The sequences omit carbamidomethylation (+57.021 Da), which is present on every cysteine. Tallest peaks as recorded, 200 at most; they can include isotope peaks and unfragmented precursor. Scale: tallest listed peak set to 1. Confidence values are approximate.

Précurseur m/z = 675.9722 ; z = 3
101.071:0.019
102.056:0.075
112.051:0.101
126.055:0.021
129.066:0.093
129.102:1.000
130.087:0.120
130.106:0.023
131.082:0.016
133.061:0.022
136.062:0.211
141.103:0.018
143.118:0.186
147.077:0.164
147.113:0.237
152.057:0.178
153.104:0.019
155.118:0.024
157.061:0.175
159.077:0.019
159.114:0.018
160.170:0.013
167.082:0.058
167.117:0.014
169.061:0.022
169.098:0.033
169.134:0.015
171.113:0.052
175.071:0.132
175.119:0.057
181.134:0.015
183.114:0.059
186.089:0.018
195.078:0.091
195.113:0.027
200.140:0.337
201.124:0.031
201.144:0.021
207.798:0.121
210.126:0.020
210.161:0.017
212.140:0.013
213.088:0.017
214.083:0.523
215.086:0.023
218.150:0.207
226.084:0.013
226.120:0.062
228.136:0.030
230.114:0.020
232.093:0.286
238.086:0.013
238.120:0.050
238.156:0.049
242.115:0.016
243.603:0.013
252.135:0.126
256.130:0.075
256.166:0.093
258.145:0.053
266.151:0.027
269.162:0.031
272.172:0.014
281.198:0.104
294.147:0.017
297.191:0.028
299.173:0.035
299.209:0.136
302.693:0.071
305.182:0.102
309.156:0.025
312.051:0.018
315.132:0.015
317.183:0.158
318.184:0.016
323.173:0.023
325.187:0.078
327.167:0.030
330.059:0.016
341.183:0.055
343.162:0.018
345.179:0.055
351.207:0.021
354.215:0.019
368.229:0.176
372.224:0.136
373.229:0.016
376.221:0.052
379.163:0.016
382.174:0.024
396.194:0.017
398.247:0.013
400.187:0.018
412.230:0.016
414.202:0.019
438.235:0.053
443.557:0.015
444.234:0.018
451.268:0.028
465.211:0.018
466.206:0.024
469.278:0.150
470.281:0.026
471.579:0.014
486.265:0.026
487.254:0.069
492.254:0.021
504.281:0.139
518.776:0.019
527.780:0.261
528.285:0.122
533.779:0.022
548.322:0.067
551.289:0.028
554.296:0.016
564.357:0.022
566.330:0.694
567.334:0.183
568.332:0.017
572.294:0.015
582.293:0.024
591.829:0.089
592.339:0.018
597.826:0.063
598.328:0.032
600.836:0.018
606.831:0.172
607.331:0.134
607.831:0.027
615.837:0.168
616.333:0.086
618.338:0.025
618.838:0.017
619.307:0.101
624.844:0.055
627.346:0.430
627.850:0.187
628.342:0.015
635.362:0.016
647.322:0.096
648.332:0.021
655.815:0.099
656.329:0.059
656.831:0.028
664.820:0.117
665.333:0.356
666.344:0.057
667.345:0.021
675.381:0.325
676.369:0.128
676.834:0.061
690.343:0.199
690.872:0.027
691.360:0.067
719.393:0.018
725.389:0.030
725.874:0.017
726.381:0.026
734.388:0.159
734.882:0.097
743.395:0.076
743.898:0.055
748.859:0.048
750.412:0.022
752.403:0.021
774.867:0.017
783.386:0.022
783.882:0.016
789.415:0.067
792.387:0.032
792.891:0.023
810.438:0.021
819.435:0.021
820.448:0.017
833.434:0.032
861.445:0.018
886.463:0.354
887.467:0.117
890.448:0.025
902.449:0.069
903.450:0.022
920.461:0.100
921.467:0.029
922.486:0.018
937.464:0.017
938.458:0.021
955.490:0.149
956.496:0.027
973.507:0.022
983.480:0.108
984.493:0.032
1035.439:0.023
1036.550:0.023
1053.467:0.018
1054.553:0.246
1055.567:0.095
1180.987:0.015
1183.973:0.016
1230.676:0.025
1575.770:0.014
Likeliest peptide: SSGLSS(+79.97)VPASRPSS(+79.97)PPPGAK - 0.65; SSGLSS(+79.97)VPASRPS(+79.97)SPPPGAK - 0.20; SSGLSS(+79.97)VPAS(+79.97)RPSSPPPGAK - 0.10
From protein: Nitrogen catabolic enzyme regulatory protein (nit-2, P19212)
Location: 703-722
Organism: Neurospora crassa
Measured neutral mass: 2024.895 Da
Annotated peaks (best match): y1-H2O+ at 129.102, y1-NH3+ at 130.087, y1-H2O+ iso1 at 130.106, a2+ at 147.077, y1+ at 147.113, b2-H2O+ at 157.061, b2+ at 175.071, y2-H2O+ at 200.140, y2-NH3+ at 201.124, y2-H2O+ iso1 at 201.144, b3-H2O+ at 214.083, b3-H2O+ iso1 at 215.086, y2+ at 218.150, int. PGA at 226.120, b3+ at 232.093, int. PAS-H2O at 238.120, int. PPG at 252.135, int. PAS at 256.130, y3-NH3+ at 258.145, a4+ at 317.183, a4+ iso1 at 318.184, int. PPGA at 323.173, b4-H2O+ at 327.167, b4+ at 345.179, y4-H2O+ at 354.215, y4+ at 372.224, y4+ iso1 at 373.229, int. PASR at 412.230, b5-H2O+ at 414.202, y5+ at 469.278, y5+ iso1 at 470.281, y6+ at 566.330, y6+ iso1 at 567.334, y6+ iso2 at 568.332, y13-H3PO4++ at 615.837, y13-H3PO4++ iso1 at 616.333, y13-H2O++ at 655.815, y13++ at 664.820, y16-H3PO4++ at 792.387, y16-H3PO4++ iso1 at 792.891, y9-H3PO4+ at 819.435

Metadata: Material from Neurospora crassa was analysed. Conditions of this sample: strain: FGSC 2489; genotype: wild type; medium: Vogel's salts, pre-grown on 2% sucrose; treatment: glucomannodextrins; dose: 2 mM; time: 2 minute; extract: IMAC phosphopeptide enrichment. The protein sample was treated with trypsin for digestion. Analysis was carried out on Q Exactive.